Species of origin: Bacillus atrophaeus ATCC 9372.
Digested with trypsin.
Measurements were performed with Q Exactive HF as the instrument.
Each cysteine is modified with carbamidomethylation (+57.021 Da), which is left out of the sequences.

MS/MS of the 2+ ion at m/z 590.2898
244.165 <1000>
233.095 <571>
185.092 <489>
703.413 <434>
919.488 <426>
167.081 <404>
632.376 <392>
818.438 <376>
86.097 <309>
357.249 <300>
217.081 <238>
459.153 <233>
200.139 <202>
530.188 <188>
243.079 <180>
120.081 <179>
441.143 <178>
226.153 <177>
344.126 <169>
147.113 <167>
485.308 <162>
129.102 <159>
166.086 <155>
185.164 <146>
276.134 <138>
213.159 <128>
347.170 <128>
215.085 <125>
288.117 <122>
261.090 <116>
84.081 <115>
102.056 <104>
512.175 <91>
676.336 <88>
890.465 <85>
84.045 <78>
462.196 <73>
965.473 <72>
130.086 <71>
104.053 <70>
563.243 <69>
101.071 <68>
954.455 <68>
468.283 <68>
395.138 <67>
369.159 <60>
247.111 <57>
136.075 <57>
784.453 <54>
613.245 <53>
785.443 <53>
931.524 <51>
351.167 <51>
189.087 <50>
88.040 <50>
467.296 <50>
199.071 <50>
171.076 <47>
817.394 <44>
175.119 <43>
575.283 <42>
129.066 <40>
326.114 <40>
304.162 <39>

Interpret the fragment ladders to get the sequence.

A neutral mass of 1178.565 Da follows from the precursor at m/z 590.2898 with charge 2+.

y series, reading in from the C-terminus, initial value water plus a proton (19.018):
y1 147.113: +128.095 = K
y2 244.165: +97.052 = P
y3 357.249: +113.084 = L/I
y4 485.308: +128.059 = Q
y5 632.376: +147.068 = F
y6 703.413: +71.037 = A
y7 818.438: +115.025 = D
y8 919.488: +101.050 = T
MH+ minus the last y ion: 260.08 = a gap (could be E + M, in either order)

Reading, N- to C-terminus: (260.08 Da)TDAFQLPK (unresolved stretches are given as masses). L is written for L/I.

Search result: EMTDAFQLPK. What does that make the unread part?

EM weighs 260.083, for the gap of 260.08.
The whole peptide comes to 1178.564 Da, against 1178.565 measured.

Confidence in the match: 99%
Assigned peaks:
244.17: y2
233.10: a2
703.41: y6
919.49: y8
632.38: y5
818.44: y7
86.10: imm L/I
357.25: y3
217.08: int TD
459.15: b4-H2O
530.19: b5-H2O
243.08: b2-H2O
120.08: imm F
226.15: y2-H2O
344.13: b3-H2O
147.11: y1
485.31: y4
129.10: y1-H2O
276.13: int FQ
347.17: int AFQ
288.12: int TDA
261.09: b2
84.08: imm K-NH3
102.06: a1
84.05: imm E-H2O
462.20: int DAFQ
130.09: y1-NH3
104.05: imm M
101.07: imm Q
468.28: y4-NH3
189.09: int TD-CO
88.04: imm D
467.30: y4-H2O
199.07: int TD-H2O